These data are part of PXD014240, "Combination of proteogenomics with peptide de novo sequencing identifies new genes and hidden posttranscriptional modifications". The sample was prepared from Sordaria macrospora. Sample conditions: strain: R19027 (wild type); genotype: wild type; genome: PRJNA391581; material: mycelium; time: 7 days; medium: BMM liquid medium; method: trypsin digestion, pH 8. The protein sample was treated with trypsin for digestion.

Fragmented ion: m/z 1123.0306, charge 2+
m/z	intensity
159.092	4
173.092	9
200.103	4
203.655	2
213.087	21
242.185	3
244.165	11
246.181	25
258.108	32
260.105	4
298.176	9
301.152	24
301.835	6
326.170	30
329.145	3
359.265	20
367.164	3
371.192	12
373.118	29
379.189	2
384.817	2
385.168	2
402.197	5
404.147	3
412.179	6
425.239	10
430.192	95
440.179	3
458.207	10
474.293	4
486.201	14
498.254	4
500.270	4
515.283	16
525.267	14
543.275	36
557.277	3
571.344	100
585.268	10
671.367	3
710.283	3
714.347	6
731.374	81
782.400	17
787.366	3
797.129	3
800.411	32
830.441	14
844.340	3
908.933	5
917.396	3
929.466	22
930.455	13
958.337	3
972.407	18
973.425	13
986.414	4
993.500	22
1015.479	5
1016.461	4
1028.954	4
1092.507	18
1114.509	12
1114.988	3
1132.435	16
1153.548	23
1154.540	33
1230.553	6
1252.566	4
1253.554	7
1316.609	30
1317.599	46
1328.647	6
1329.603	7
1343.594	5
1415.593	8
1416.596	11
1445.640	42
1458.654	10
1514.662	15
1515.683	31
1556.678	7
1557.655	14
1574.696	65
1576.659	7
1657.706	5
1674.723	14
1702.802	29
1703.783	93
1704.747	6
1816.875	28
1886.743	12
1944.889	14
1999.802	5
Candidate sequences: {"TAQEIKEEYC[Carbamidomethyl]YVC[Carbamidomethyl]PDIVK": 0.99}
Modifications: carbamidomethylation on C10 and carbamidomethylation on C13 | Calculated mass: 2244.0443 Da | Mass error: +1.1 ppm | Intensity explained: 68% | Protein: Actin-related protein 3 (SMACR_02441, A0A8S8ZND9) | Precursor neutral mass: 2244.047 Da | Order not fixed by the main ion series: T1-A2, V17-K18
Peaks accounted for: 246.181 is y2; 359.265 is y3; 474.293 is y4; 571.344 is y5; 731.374 is y6; 830.441 is y7; 993.500 is y8; 1153.548 is y9; 1316.609 is y10; 1445.640 is y11; 1574.696 is y12; 1702.802 is y13; 1944.889 is y15; 173.092 is b2; 301.152 is b3; 430.192 is b4; 543.275 is b5; 671.367 is b6; 800.411 is b7; 929.466 is b8; 1092.507 is b9; 1252.566 is b10; 1415.593 is b11; 1514.662 is b12; 1674.723 is b13; 714.347 is y6-NH3; 1556.678 is y12-H2O; 1557.655 is y12-NH3; 412.179 is b4-H2O; 525.267 is b5-H2O; 782.400 is b7-H2O; 1657.706 is b13-NH3; 402.197 is a4; 515.283 is a5; 1114.509 is prec-NH3++; 200.103 is int AQ; 213.087 is int PD; 242.185 is int IK; 258.108 is int QE; 260.105 is int VC[Carbamidomethyl]; 326.170 is int PDI; 329.145 is int AQE; 371.192 is int QEI; 373.118 is int C[Carbamidomethyl]PD; 425.239 is int PDIV; 486.201 is int C[Carbamidomethyl]PDI; 500.270 is int EIKE; 1416.596 is b11 isotope
Another precursor seems to contribute: WNEETKEVDVVENENWPK [z=2] - 244.165 is y2; 917.396 is b7; 1015.479 is y8; 1016.461 is b8; 1230.553 is b10; 1328.647 is y11